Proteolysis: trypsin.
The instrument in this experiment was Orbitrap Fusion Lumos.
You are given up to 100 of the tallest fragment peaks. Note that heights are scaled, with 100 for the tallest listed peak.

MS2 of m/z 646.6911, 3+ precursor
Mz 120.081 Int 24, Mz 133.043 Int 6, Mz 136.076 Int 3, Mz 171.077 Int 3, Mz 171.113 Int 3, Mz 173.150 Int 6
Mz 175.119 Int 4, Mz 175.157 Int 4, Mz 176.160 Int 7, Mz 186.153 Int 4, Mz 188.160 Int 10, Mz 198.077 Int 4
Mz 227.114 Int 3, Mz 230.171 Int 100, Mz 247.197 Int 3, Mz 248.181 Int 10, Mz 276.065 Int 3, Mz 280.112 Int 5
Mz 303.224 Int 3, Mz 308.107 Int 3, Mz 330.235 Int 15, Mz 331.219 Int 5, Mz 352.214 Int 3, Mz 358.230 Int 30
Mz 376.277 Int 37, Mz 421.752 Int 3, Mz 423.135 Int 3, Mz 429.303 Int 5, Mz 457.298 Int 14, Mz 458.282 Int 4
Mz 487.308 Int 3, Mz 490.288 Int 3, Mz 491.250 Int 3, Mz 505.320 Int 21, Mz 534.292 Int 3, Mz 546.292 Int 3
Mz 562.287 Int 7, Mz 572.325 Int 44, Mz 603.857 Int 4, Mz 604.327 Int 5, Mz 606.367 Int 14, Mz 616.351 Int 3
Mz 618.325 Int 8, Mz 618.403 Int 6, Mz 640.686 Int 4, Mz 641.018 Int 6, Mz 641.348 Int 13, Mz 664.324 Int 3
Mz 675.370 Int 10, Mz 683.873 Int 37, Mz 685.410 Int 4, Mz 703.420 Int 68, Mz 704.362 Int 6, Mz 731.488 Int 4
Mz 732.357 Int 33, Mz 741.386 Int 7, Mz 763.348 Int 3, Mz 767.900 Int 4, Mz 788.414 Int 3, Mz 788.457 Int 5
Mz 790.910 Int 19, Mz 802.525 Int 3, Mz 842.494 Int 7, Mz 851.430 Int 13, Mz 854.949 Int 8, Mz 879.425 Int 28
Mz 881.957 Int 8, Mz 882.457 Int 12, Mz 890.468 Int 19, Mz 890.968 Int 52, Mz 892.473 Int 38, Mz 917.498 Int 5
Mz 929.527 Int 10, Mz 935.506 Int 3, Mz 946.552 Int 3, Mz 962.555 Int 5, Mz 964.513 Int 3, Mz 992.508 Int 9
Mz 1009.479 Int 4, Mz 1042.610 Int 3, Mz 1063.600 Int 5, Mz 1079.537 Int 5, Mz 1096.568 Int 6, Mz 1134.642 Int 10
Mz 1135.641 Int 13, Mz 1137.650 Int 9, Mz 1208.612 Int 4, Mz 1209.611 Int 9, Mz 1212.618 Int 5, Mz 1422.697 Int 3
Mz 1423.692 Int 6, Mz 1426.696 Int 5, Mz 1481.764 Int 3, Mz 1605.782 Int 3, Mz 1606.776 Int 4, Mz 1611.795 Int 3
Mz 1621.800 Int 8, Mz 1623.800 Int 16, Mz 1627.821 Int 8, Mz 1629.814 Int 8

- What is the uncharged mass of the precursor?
  Applying (m/z − 1.00728) × 3 yields 1937.051 Da.

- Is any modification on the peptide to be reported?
  Yes: a TMT 6/10/11-plex tag on the N-terminus, carbamidomethylation on C4 and a TMT 6/10/11-plex tag on K12.

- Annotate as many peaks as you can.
  376.277 = y1 +K[+229.1629] | 505.320 = y2 +E | 606.367 = y3 +T | 703.420 = y4 +P | 352.214 = y4²⁺ | 946.552 = y6 +SR | 603.857 = y8²⁺ +FL | 683.873 = y9²⁺ +C[+57.0215] | 1481.764 = y10 +D | 741.386 = y10²⁺ | 358.230 = b1 +[+229.1629]-Q | 457.298 = b2 +V | 572.325 = b3 +D | 732.357 = b4 +C[+57.0215] | 879.425 = b5 +F | 992.508 = b6 +L | 1079.537 = b7 +S | 618.325 = b8²⁺ +R | 487.308 = y2-H2O | 685.410 = y4-H2O | 842.494 = y5-NH3 | 421.752 = y5-NH3²⁺ | 929.527 = y6-NH3 | 1042.610 = y7-NH3 | 330.235 = a1 | 429.303 = a2 | 704.362 = a4 | 851.430 = a5 | 964.513 = a6 | 640.686 = p-H2O³⁺ | 641.018 = p-NH3³⁺ | 276.065 = internal DC[+57.0215] | 280.112 = internal C[+57.0215]F-CO | 308.107 = internal C[+57.0215]F | 423.135 = internal DC[+57.0215]F | 120.081 = F immonium | 133.043 = C(cam) immonium | 230.171 = tag ion

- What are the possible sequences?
  [+229.1629]-QVDC[+57.0215]FLSRPTEK[+229.1629] 99%

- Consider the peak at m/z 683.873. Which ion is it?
  The signal at m/z 683.873 corresponds to y9²⁺, namely the last 9 residues (CFLSRPTEK), charge 2+.

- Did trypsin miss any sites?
  None.

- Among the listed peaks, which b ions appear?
  b1, b2, b3, b4, b5, b6, b7 and b8.

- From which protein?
  Gap junction alpha-1 protein (Gja1, P23242), residues 195 to 206.